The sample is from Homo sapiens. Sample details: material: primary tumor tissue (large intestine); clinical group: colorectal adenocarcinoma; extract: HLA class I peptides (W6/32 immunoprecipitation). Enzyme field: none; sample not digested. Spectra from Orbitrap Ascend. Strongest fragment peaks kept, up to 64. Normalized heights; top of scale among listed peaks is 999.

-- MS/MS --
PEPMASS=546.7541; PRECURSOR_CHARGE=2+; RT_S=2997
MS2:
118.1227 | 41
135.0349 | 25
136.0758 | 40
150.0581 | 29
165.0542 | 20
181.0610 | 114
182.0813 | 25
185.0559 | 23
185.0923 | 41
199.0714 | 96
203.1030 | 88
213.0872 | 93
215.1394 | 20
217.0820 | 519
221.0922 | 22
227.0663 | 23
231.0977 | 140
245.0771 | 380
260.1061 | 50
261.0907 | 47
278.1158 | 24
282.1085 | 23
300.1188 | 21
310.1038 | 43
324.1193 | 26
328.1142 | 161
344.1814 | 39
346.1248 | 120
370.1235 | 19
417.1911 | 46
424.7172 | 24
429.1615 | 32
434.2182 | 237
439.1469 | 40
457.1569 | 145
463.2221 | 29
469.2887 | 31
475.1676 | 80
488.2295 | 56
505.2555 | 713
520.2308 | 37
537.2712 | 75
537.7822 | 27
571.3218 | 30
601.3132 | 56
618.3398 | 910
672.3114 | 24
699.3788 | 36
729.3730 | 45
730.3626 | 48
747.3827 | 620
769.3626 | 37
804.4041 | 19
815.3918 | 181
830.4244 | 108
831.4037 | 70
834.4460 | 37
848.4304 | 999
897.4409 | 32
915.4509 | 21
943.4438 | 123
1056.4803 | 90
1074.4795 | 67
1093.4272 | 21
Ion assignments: y1 150.06, y2 278.12, y3 434.22, y4 505.26, y5 618.34, y6 747.38, y7 848.43, y7²⁺ 424.72, b2 245.08, b3 346.12, b4 475.17, b7 815.39, b8 943.44, y2-H2O 260.11, y2-NH3 261.09, y3-NH3 417.19, y4-NH3 488.23, y5-NH3 601.31, y6-H2O 729.37, y6-NH3 730.36, y7-H2O 830.42, y7-NH3 831.40, b2-H2O 227.07, b3-H2O 328.11, b4-H2O 457.16, b8-H2O²⁺ 463.22, a2 217.08, a8 915.45, int(ET-CO) 203.10, int(ET-H2O) 213.09, int(ET) 231.10, int(TEL) 344.18, int(LARQ) 469.29
Peptide call: DETELARQM, 99%
Elemental formula: C43H73N13O18S; Mass error: +1.8 ppm; Matched intensity: 84%; Cleavages seen: 7 of 8; Protein: Eukaryotic translation initiation factor 2 subunit 1 (EIF2S1, P05198); Position in protein: 282-290; Order not fixed by the main ion series: D1-E2